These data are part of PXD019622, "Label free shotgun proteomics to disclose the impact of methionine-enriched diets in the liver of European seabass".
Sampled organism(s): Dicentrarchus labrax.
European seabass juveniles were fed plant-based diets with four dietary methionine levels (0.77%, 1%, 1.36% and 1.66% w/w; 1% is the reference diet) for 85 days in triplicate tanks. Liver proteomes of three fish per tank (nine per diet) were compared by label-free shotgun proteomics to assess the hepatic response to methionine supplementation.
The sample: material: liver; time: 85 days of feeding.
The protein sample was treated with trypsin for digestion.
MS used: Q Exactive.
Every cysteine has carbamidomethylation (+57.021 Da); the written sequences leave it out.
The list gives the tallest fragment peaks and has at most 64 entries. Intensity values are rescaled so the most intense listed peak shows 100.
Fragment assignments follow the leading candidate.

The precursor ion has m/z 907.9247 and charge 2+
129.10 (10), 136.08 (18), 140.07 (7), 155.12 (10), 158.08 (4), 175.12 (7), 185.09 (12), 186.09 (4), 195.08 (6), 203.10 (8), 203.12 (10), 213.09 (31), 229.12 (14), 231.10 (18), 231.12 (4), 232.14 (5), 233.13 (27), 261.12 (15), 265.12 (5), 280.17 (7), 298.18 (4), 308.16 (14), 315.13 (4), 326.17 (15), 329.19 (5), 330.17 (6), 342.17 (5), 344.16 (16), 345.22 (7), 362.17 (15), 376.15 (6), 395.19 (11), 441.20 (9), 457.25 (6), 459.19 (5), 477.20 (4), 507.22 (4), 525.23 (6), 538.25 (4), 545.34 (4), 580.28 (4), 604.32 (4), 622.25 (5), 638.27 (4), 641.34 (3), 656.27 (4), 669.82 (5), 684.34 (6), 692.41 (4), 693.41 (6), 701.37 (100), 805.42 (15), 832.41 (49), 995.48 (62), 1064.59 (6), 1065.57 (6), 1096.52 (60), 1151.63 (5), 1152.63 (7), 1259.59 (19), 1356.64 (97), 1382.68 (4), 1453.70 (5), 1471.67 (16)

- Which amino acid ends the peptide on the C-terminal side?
  Arginine [R].

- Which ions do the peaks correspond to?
  136.08,immonium Y
175.12,y1
186.09,int. GAG
203.10,a2
213.09,b2-H2O
229.12,int. ID
231.10,b2
233.13,int. PY-CO
261.12,int. PY
265.12,int. YT
326.17,b3-H2O
329.19,y3
330.17,int. TID
344.16,int. PYT-H2O
362.17,int. PYT
376.15,int. DPY
441.20,b4-H2O
457.25,y5
477.20,int. DPYT
525.23,int. PYTY
538.25,b5-H2O
604.32,y6
656.27,int. PYTYM
669.82,y12-H2O^2
684.34,y7-NH3
701.37,y7
832.41,y8
995.48,y9
1096.52,y10
1259.59,y11
1356.64,y12
1471.67,y13

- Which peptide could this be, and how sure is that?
  ETIDPYTYMPFGAGPR
Reliability: 99%

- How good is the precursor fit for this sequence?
  The m/z calculates to 907.9245, so the error is +0.2 ppm.

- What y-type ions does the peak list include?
  y1, y3, y5, y6, y7, y8, y9, y10, y11, y12 and y13.